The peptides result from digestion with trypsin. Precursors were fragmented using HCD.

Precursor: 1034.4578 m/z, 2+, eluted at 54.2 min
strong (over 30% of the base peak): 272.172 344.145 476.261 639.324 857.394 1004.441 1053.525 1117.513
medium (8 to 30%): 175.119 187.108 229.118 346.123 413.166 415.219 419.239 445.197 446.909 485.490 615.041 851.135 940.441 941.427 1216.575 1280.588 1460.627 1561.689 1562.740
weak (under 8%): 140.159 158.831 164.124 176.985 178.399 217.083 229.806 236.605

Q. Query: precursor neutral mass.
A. 2066.901 Da, from (m/z − 1.00728) × 2.

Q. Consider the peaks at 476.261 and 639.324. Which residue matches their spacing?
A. Spacing 163.063 -> tyrosine (Y), residue mass 163.063.

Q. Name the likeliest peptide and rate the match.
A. LDDVTDEYLM[Oxidation]SMYGFPR 98%

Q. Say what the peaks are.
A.
m/z 175.119: y1 +R
m/z 272.172: y2 +P
m/z 419.239: y3 +F
m/z 476.261: y4 +G
m/z 639.324: y5 +Y
m/z 857.394: y7 +SM
m/z 1004.441: y8 +M[Oxidation]
m/z 1117.513: y9 +L
m/z 1280.588: y10 +Y
m/z 229.118: b2 +LD
m/z 344.145: b3 +D
m/z 1053.525: y9-64
m/z 1216.575: y10-64
m/z 1561.689: y13-64
m/z 217.083: int. TD
m/z 346.123: int. TDE

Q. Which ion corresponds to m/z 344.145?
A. m/z 344.145 = b3; the first 3 residues (LDD), charge 1+.

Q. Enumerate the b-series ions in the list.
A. b2 and b3.